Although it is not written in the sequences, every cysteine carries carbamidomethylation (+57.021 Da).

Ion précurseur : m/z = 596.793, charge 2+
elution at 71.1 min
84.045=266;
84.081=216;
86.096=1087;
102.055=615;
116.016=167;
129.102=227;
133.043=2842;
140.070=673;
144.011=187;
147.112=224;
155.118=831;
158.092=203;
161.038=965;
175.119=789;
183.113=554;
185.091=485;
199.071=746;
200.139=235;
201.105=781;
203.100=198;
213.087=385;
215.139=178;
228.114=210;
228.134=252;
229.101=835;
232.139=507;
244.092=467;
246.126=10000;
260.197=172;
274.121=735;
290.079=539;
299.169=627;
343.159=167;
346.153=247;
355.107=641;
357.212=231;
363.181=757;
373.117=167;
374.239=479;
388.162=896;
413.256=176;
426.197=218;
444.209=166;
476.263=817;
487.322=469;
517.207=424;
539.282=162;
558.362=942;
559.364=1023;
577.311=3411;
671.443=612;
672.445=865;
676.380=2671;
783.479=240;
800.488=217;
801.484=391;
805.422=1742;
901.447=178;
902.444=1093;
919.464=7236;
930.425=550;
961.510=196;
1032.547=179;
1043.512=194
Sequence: CINEVTLMGR (99%)
Mods: only the fixed ones | Formula: C48H85N15O16S2 | Bonds covered: 9 of 9 | From protein: Single-stranded DNA-binding protein (MEDL_68606, A0A8S3VKU0) | Taxon: Mytilus edulis | Measured neutral mass: 1191.571 Da
Fragment assignments:
ion	m/z
immonium E-H2O	84.045
immonium L/I	86.096
immonium E	102.055
a1	133.043
y1-NH3	158.092
y1	175.119
internal IN-CO	200.139
internal TL	215.139
internal IN	228.134
y2	232.139
internal NE	244.092
a2	246.126
b2	274.121
internal NEV	343.159
y3-NH3	346.153
y3	363.181
b3	388.162
internal NEVT	444.209
y4	476.263
b4	517.207
y5	577.311
y6	676.380
y7	805.422
y8-H2O	901.447
y8-NH3	902.444
y8	919.464
y9	1032.547
Probably co-isolated: ETCEIAINIK [z=2] - y1 147.112, y2 260.197, y3 374.239, y4 487.322, y5 558.362, y6 671.443, y7 800.488

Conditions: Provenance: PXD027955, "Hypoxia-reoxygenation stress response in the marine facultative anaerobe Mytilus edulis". The sample was prepared from Mytilus edulis. The sample: material: digestive gland mitochondria; extract: phosphoprotein enrichment; treatment: hypoxia-reoxygenation (10 min anoxia, 15 min reoxygenation). Peptides were generated by digestion with trypsin. These spectra were measured on Q Exactive.